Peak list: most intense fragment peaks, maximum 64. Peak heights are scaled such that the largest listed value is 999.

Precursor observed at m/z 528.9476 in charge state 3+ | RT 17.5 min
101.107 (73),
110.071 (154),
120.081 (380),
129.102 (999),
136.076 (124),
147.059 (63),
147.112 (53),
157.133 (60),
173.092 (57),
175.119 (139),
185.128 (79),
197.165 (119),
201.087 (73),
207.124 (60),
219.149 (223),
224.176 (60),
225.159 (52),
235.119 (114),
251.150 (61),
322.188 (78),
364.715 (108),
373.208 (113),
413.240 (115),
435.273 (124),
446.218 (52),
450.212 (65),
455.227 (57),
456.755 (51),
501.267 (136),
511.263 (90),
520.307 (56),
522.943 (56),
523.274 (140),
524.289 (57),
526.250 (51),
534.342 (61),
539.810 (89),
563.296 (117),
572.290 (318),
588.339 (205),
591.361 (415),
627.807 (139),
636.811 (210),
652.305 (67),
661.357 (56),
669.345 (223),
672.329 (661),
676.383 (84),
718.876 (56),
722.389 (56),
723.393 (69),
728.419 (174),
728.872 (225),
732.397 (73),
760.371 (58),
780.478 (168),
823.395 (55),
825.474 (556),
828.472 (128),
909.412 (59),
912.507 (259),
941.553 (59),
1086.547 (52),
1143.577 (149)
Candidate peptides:
  KLAEGC(pam)SPHGVIFR: probable
Modified residues: propionamide on C6; Error: -2.1 ppm; Intensity explained: 58%; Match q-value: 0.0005; Protein: Phosphoenolpyruvate-protein phosphotransferase (Amuc_1756, B2UML8); Protein positions: 332-345; Species: Akkermansia muciniphila; Precursor neutral mass: 1583.821 Da
Identified fragments: 175.119 (y1) | 322.188 (y2) | 435.273 (y3) | 534.342 (y4) | 591.361 (y5) | 728.419 (y6) | 364.715 (y6²⁺) | 825.474 (y7) | 413.240 (y7²⁺) | 912.507 (y8) | 456.755 (y8²⁺) | 1086.547 (y9) | 1143.577 (y10) | 572.290 (y10²⁺) | 636.811 (y11²⁺) | 672.329 (y12²⁺) | 728.872 (y13²⁺) | 760.371 (b7) | 526.250 (b10²⁺) | 627.807 (y11-H2O²⁺) | 224.176 (b2-H2O) | 225.159 (b2-NH3) | 101.107 (a1) | 522.943 (prec-H2O³⁺) | 523.274 (prec-NH3³⁺) | 157.133 (int LA-CO) | 173.092 (int AE-CO) | 185.128 (int LA) | 201.087 (int AE) | 207.124 (int PH-CO) | 235.119 (int PH) | 110.071 (immonium H) | 120.081 (immonium F)

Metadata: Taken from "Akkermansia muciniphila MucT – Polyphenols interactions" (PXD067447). Sample: Akkermansia muciniphila ATCC BAA-835. Sample details: strain: MucT (ATCC BAA-835); material: cells; medium: basal medium; treatment: vehicle control; time: 12 h. For digestion, trypsin was used. Note that the data were acquired on Orbitrap Exploris 480 with HCD fragmentation.